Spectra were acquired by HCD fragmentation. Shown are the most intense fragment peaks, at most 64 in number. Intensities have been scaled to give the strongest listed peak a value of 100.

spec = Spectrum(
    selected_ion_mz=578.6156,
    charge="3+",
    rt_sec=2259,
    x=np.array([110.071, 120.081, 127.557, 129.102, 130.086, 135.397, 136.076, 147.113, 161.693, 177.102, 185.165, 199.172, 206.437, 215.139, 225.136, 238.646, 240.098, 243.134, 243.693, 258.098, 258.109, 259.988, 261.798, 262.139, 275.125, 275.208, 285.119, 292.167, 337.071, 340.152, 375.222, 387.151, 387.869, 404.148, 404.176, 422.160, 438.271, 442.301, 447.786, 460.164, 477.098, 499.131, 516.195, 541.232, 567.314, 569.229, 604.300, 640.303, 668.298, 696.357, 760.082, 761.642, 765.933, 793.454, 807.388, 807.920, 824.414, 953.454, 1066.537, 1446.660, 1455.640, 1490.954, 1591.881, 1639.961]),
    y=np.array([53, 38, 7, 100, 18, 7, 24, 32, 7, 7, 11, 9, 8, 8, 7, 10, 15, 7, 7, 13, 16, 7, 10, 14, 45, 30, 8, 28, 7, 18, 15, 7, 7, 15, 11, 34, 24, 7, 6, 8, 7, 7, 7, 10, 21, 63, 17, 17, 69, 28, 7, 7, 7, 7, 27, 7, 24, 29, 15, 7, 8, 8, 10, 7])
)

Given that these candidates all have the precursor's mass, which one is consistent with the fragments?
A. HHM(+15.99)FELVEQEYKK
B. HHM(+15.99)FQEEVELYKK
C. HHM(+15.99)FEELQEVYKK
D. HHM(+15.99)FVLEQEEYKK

Chosen: D (HHM(+15.99)FVLEQEEYKK).

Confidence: 99%
Peak identities:
m/z 129.102: y1-H2O
m/z 668.298: b5
m/z 569.229: b4
m/z 110.071: imm H
m/z 275.125: b2
m/z 120.081: imm F
m/z 422.160: b3
m/z 147.113: y1
m/z 275.208: y2
m/z 953.454: y7
m/z 292.167: int. YK
m/z 696.357: y5
m/z 807.388: y6-NH3
m/z 824.414: y6
m/z 438.271: y3
m/z 136.076: imm Y
m/z 567.314: y4
m/z 130.086: y1-NH3
m/z 604.300: b5-CH4SO
m/z 640.303: a5
m/z 258.109: int. EQ
m/z 240.098: int. EQ-H2O
m/z 404.148: b3-H2O
m/z 1066.537: y8
m/z 541.232: a4
m/z 285.119: b4²⁺
m/z 215.139: int. LE-CO
m/z 387.151: int. EQE
m/z 516.195: int. EQEE
m/z 243.134: int. LE